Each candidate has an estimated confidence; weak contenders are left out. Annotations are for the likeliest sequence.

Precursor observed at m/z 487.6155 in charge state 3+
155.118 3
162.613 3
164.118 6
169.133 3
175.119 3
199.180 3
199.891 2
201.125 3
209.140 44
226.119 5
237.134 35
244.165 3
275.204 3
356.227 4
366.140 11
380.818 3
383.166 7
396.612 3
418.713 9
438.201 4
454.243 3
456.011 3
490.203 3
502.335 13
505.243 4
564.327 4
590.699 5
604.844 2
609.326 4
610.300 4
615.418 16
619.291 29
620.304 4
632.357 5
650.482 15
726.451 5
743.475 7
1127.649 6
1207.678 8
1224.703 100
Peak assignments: y2 275.204, y4 502.335, y5 615.418, y6 743.475, y11 1127.649, y11++ 564.327, y12 1224.703, b2 237.134, b6 505.243, b7 619.291, y6-NH3 726.451, y12-NH3 1207.678, a2 209.140, int LNK 356.227, int PGGGN 383.166
Best candidate: HVPGGGNVQILNKK - 99%
Mods: none
Chemical formula: C64H109N21O18
Theoretical neutral mass: 1459.8259 Da
Share of listed intensity explained: 72%
Cleavages seen: 8 of 13
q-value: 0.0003

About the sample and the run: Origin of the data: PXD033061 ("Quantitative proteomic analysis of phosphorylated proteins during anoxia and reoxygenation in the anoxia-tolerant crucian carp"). The sample was sourced from Carassius carassius. Recorded for this sample: material: brain; extract: phosphopeptides (TiO2 enrichment). Digestion of the proteins employed trypsin. Acquisition was done on Q Exactive.